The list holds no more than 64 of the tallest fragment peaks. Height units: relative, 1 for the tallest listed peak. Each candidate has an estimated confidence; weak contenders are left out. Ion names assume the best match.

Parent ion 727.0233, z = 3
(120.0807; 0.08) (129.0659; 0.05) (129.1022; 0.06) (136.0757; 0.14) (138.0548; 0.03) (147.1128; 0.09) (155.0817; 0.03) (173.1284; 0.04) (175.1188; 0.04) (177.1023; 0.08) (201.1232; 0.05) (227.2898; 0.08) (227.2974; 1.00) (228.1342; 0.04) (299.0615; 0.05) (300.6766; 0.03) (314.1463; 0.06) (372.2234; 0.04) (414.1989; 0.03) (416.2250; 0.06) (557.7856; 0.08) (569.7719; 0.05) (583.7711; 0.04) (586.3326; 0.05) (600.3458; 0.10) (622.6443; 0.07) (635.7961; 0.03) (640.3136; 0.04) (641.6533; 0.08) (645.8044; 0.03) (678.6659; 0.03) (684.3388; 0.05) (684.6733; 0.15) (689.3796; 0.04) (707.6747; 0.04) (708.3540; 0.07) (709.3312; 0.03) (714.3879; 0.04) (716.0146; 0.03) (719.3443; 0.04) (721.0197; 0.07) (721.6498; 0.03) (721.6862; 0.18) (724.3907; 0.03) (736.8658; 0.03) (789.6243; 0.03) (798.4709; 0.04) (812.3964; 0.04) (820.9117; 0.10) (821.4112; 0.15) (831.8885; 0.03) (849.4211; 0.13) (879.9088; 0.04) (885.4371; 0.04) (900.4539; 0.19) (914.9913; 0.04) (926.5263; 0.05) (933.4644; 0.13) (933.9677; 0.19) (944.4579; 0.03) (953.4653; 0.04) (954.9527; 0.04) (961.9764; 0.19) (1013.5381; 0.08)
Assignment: no confident match

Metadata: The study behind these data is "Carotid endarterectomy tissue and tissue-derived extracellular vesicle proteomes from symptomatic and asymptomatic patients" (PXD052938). Organism: Homo sapiens. The proteins had been digested by trypsin. Measured on Orbitrap Exploris 480 (HCD).